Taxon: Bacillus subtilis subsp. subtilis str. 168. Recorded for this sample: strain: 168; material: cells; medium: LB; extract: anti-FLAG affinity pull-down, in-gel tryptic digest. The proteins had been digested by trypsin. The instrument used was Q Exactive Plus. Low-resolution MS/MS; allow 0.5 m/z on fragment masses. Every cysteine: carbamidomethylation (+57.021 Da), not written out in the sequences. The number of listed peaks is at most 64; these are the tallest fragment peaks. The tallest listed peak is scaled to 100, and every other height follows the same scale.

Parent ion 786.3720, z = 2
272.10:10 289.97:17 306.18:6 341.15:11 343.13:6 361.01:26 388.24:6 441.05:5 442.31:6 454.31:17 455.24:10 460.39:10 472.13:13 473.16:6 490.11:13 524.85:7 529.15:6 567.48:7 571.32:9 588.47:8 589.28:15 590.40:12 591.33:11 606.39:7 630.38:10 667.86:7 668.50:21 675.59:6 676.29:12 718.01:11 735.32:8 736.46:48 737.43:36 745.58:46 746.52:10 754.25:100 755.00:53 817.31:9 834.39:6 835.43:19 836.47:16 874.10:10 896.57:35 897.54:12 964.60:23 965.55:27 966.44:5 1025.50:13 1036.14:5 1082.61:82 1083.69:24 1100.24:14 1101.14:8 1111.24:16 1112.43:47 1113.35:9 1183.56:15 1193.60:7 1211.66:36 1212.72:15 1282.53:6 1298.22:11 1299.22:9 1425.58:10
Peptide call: (fo)-M(ox)NAEGEVETILGHK (50%)
Identified fragments:
272.10 10 b2-H2O
289.97 17 b2
306.18 6 none
341.15 11 y3
343.13 6 b3-H2O
361.01 26 b3
388.24 6 none
441.05 5 none
442.31 6 none
454.31 17 y4
455.24 10 none
460.39 10 none
472.13 13 b4-H2O
473.16 6 none
490.11 13 b4
524.85 7 none
529.15 6 b5-H2O
567.48 7 y5
571.32 9 none
588.47 8 none
589.28 15 none
590.40 12 none
591.33 11 none
606.39 7 y11++
630.38 10 none
667.86 7 none
668.50 21 y6
675.59 6 none
676.29 12 b6
718.01 11 none
735.32 8 none
736.46 48 none
737.43 36 none
745.58 46 none
746.52 10 none
754.25 100 none
755.00 53 none
817.31 9 none
834.39 6 none
835.43 19 none
836.47 16 none
874.10 10 none
896.57 35 y8
897.54 12 y8 M+1
964.60 23 none
965.55 27 none
966.44 5 none
1025.50 13 y9
1036.14 5 none
1082.61 82 y10
1083.69 24 y10 M+1
1100.24 14 none
1101.14 8 none
1111.24 16 none
1112.43 47 none
1113.35 9 none
1183.56 15 none
1193.60 7 y11-H2O
1211.66 36 y11
1212.72 15 y11 M+1
1282.53 6 none
1298.22 11 none
1299.22 9 none
1425.58 10 b13